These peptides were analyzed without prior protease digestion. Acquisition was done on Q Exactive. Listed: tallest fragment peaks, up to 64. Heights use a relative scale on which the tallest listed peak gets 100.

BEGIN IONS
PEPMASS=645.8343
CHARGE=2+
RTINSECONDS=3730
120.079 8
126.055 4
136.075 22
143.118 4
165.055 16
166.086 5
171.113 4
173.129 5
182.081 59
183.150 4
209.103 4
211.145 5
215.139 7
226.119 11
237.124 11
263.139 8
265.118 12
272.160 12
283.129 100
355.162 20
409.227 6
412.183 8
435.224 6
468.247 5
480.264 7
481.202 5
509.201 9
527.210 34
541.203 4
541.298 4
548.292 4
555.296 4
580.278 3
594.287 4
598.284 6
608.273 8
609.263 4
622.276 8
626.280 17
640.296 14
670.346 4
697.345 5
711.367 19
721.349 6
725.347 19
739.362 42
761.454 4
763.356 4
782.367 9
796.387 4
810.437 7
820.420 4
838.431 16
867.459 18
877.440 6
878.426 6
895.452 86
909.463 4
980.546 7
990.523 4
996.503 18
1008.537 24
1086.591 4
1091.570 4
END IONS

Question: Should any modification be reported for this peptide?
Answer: No reportable modification.

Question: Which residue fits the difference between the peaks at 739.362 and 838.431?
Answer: The residue matching the gap of 99.069 is valine (V), residue mass 99.068.

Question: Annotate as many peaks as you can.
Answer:
182.081 y1
283.129 y2
211.145 b2
468.247 b4
640.296 b6
739.362 b7
838.431 b8
895.452 b9
1008.537 b10
265.118 y2-H2O
435.224 y4-H2O
721.349 b7-H2O
820.420 b8-H2O
877.440 b9-H2O
878.426 b9-NH3
990.523 b10-H2O
1091.570 b11-H2O
183.150 a2
711.367 a7
810.437 a8
867.459 a9
980.546 a10
143.118 int GI-CO
171.113 int GI
215.139 int IT
226.119 int PQ
272.160 int GIT
355.162 int PQE
412.183 int PQEG
527.210 int PQEGD
626.280 int PQEGDV
136.075 immonium Y

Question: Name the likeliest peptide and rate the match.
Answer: {"LPQEGDVVGITY": "98%"}

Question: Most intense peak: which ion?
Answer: The peak at m/z 283.129 is assigned to y2, which represents the last 2 residues (TY), charge 1+.